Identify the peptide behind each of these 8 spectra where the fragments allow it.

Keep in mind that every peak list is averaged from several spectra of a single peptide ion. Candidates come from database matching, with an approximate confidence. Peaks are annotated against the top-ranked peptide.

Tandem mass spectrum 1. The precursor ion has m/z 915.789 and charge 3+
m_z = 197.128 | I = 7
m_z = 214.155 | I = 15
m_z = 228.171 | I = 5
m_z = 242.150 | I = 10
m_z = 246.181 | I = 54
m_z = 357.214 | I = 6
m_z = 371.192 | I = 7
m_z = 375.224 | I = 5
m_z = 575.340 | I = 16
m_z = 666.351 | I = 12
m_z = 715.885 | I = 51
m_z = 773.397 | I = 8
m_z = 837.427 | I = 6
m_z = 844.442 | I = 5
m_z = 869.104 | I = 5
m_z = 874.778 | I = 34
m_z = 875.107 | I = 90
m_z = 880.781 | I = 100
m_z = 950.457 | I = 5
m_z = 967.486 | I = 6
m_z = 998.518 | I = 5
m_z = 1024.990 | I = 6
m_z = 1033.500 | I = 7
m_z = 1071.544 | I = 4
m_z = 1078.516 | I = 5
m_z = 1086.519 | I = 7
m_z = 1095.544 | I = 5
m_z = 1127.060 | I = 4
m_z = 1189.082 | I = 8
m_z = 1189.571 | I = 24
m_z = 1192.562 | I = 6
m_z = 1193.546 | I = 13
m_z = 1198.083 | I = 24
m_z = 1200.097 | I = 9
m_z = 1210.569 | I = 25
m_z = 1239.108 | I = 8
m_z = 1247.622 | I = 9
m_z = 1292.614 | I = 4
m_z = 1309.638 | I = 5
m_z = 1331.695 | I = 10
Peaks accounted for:
- 246.181: y2
- 375.224: y3
- 575.340: y5
- 844.442: y8
- 1331.695: y12
- 666.351: y12(2+)
- 715.885: y13(2+)
- 773.397: y14(2+)
- 837.427: y15(2+)
- 242.150: b2
- 371.192: b3
- 228.171: y2-H2O
- 357.214: y3-H2O
- 214.155: a2
Proposed peptide: QLEQEQM(+57.02)KQDVPSFRPGDTVEVK 55% / QLEQEQMK(+57.02)QDVPSFRPGDTVEVK 15% / QLEQE(+57.02)QMKQDVPSFRPGDTVEVK 10% / QLE(+57.02)QEQMKQDVPSFRPGDTVEVK 5%
Positional isomers that this scan does not fully resolve.
Species: Escherichia coli

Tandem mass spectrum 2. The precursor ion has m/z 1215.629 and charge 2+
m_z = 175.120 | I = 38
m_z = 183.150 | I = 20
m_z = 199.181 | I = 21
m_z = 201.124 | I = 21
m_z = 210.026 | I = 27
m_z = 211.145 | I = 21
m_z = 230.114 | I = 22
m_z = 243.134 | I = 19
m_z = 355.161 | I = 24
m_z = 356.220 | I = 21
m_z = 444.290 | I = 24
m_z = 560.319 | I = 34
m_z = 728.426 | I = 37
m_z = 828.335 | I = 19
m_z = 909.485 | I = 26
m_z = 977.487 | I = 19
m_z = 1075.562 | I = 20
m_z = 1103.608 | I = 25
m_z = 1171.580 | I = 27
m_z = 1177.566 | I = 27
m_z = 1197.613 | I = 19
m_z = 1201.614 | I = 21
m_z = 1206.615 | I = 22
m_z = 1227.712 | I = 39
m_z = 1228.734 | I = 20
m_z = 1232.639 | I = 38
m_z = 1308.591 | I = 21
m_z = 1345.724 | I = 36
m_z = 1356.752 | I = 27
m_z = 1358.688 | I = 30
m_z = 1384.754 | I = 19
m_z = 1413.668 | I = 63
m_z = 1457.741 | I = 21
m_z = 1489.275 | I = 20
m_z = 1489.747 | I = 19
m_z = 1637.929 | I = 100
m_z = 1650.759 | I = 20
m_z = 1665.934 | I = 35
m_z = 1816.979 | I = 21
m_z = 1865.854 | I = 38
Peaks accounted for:
- 175.120: y1
- 560.319: y6
- 1227.712: y13
- 1356.752: y14
- 1206.615: p-H2O(2+)
- 1228.734: y13 13C
Proposed peptide: GFSGEDATP(+28.03)ALEGADVVLISAGVAR 60%

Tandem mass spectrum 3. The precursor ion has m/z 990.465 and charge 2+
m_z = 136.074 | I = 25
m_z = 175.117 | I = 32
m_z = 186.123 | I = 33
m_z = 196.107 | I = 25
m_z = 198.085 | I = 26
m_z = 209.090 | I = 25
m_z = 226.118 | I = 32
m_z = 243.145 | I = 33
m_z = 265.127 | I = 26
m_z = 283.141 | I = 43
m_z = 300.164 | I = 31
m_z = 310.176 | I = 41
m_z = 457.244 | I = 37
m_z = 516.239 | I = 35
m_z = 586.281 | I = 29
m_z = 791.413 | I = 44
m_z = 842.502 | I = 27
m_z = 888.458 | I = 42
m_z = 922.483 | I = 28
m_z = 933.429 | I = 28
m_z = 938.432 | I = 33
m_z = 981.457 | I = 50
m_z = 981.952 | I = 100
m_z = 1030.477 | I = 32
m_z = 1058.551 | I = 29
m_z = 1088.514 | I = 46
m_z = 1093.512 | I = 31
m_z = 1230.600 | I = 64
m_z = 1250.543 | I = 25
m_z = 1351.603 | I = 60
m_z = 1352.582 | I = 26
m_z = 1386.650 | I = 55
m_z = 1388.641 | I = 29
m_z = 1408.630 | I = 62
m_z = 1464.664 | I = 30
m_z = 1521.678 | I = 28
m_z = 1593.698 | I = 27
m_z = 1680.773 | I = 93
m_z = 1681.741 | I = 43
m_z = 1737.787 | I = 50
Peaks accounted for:
- 310.176: y2
- 457.244: y3
- 586.281: y4
- 1250.543: y9
- 1351.603: y10
- 1464.664: y11
- 1593.698: y12
- 1737.787: y13
- 933.429: y14(2+)
- 243.145: b2
- 516.239: b4
- 226.118: b2-NH3
- 981.457: p-H2O(2+)
- 981.952: p-NH3(2+)
- 136.074: imm(Y)
Proposed peptide: NKS(+57.02)EITDEEYKEFYK 99%
Elemental formula: C88H130N20O32
Theoretical neutral mass: 1978.9160 Da
Species: Escherichia coli

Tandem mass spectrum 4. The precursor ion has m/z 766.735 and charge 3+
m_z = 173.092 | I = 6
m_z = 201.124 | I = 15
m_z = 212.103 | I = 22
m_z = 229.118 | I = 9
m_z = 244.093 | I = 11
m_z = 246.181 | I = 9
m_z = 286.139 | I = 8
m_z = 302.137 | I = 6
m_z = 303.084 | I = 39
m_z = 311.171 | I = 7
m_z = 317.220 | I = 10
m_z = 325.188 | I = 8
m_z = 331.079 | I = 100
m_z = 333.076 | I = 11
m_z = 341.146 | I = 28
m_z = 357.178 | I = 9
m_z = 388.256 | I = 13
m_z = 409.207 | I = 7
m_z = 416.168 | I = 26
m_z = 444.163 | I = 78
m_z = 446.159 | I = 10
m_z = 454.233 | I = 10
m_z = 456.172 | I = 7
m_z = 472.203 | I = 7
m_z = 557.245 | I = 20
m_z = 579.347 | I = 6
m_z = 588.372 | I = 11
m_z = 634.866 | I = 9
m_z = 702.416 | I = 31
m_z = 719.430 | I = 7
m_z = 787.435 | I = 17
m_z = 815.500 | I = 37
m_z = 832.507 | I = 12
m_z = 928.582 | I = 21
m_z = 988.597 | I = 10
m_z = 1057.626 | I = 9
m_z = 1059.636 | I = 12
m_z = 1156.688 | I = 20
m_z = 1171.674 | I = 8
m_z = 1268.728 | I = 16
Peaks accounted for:
- 246.181: y2
- 317.220: y3
- 388.256: y4
- 588.372: y6
- 702.416: y7
- 815.500: y8
- 928.582: y9
- 1057.626: y10
- 1171.674: y11
- 1268.728: y12
- 634.866: y12(2+)
- 244.093: internal-ADG
- 286.139: internal-DGI
- 341.146: internal-PNE
- 357.178: internal-NEL
- 454.233: internal-PNEL
- 456.172: internal-DPNE
Proposed peptide: (+56.03)-EM(+15.99)LIADGIDPNELLNSLAAVK 99%
Elemental formula: C100H168N24O35S
Theoretical neutral mass: 2297.1825 Da
Species: Escherichia coli

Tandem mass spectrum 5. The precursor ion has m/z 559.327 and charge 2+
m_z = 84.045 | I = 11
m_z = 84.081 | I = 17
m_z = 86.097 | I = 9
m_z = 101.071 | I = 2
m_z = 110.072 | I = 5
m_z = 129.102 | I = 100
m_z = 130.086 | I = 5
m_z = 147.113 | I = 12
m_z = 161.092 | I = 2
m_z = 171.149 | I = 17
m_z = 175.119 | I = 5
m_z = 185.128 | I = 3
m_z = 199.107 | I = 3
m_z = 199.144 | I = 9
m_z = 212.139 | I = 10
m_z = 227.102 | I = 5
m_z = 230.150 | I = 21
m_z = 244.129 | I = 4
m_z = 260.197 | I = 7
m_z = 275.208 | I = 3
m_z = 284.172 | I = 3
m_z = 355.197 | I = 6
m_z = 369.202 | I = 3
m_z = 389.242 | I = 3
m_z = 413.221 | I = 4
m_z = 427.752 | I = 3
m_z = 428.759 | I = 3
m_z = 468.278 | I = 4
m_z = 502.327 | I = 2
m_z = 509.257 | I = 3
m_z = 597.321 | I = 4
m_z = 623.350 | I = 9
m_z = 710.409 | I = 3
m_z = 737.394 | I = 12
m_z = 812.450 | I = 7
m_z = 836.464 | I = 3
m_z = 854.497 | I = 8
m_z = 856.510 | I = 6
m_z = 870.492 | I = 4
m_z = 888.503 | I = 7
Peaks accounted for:
- 147.113: y1
- 260.197: y2
- 389.242: y3
- 502.327: y4
- 888.503: y7
- 230.150: b2
- 129.102: y1-H2O
- 130.086: y1-NH3
- 870.492: y7-H2O
- 212.139: b2-H2O
- 84.045: imm(E-H2O)
- 84.081: imm(K-NH3)
- 86.097: imm(L/I)
Proposed peptide: TKP(+31.99)EKLELK 99%
Elemental formula: C49H88N12O17
Theoretical neutral mass: 1116.6390 Da
Species: Escherichia coli

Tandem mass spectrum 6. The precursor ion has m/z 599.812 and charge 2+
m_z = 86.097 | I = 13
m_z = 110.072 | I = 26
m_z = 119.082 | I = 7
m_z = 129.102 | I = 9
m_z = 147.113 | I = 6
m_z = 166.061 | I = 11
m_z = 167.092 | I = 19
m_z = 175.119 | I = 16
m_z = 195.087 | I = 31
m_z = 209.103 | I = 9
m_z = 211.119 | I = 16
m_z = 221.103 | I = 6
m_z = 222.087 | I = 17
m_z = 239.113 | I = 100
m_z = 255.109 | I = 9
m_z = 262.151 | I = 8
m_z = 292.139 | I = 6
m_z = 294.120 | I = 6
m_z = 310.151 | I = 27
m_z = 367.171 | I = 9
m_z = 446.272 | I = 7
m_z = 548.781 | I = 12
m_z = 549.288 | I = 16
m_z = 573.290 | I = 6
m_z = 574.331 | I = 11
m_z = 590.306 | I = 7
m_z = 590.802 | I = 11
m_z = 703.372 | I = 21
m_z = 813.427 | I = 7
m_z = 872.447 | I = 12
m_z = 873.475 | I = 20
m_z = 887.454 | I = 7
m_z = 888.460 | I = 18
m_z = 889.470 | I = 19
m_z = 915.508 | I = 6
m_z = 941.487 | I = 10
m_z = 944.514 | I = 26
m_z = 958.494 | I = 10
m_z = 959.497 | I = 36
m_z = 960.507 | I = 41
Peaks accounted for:
- 175.119: y1
- 262.151: y2
- 446.272: y4
- 889.470: y8
- 960.507: y9
- 549.288: y10(2+)
- 239.113: b2
- 310.151: b3
- 367.171: b4
- 872.447: y8-NH3
- 221.103: b2-H2O
- 292.139: b3-H2O
- 211.119: a2
- 590.802: p-H2O(2+)
- 209.103: internal-HA
- 86.097: imm(L/I)
- 110.072: imm(H)
Proposed peptide: THAGIEQ(+15.99)AISR 99%
Elemental formula: C49H83N17O18
Theoretical neutral mass: 1197.6102 Da
Species: Escherichia coli

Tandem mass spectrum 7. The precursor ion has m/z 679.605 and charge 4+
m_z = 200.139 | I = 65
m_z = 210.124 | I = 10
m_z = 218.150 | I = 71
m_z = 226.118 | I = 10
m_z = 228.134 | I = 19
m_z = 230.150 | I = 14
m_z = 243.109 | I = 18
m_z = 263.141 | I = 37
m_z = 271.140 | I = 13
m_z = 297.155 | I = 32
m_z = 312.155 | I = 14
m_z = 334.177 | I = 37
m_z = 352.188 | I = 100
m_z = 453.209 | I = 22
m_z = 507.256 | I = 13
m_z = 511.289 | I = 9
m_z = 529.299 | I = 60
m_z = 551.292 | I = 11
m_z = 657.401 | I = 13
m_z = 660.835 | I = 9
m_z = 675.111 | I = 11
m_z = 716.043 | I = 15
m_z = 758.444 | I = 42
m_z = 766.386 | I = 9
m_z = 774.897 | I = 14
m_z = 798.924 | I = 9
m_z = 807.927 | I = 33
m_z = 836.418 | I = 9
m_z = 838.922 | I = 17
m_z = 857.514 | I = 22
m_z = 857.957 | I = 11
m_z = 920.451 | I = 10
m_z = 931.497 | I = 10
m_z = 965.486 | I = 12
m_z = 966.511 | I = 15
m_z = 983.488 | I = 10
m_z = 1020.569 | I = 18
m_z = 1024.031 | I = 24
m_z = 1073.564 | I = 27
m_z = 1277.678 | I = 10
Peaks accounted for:
- 218.150: y2
- 529.299: y5
- 657.401: y6
- 758.444: y7
- 857.514: y8
- 1020.569: y9
- 1277.678: y11
- 807.927: y14(2+)
- 931.497: y16(2+)
- 228.134: b2
- 511.289: y5-H2O
- 798.924: y14-H2O(2+)
- 210.124: b2-H2O
- 453.209: b5-NH3
- 551.292: b6-H2O
- 766.386: b8-NH3
- 836.418: b9-H2O
- 200.139: a2
- 675.111: p-H2O(4+)
- 230.150: internal-TK
- 243.109: internal-ANG
- 263.141: internal-YV
- 271.140: internal-NGV
- 312.155: internal-PVD
Proposed peptide: QVANGVVDAF(+0.98)VHTVEQYVTKPVDAK 90%
Elemental formula: C122H191N31O39
Theoretical neutral mass: 2714.3915 Da
Species: Escherichia coli

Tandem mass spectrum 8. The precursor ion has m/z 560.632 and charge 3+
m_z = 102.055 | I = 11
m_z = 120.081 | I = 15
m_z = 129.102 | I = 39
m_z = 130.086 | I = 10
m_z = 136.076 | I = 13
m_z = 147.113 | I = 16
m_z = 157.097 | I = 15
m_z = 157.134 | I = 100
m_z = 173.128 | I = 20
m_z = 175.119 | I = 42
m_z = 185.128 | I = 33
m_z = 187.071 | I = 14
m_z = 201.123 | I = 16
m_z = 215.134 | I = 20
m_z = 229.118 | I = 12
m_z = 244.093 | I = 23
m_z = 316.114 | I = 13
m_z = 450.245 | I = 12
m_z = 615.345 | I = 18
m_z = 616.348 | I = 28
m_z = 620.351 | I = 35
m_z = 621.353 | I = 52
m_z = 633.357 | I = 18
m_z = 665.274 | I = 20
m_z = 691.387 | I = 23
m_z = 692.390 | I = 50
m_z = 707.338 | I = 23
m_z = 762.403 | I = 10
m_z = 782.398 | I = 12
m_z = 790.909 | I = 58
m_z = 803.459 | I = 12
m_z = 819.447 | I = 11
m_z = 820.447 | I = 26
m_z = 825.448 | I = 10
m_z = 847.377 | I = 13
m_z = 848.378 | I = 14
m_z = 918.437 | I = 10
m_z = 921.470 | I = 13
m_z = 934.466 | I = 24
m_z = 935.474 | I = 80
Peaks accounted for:
- 147.113: y1
- 633.357: y5
- 803.459: y7
- 762.403: y13(2+)
- 790.909: y14(2+)
- 157.097: b2
- 665.274: b6
- 934.466: b9
- 130.086: y1-NH3
- 615.345: y5-H2O
- 782.398: y14-NH3(2+)
- 129.102: a2
- 316.114: internal-GEE
- 102.055: imm(E)
Proposed peptide: VGEEVEIVGIKETQK and a sodium ion in place of a proton (+21.982 Da), position not fixed by the fragments 99%

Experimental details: Species of origin: Escherichia coli. Fragmentation mode: HCD.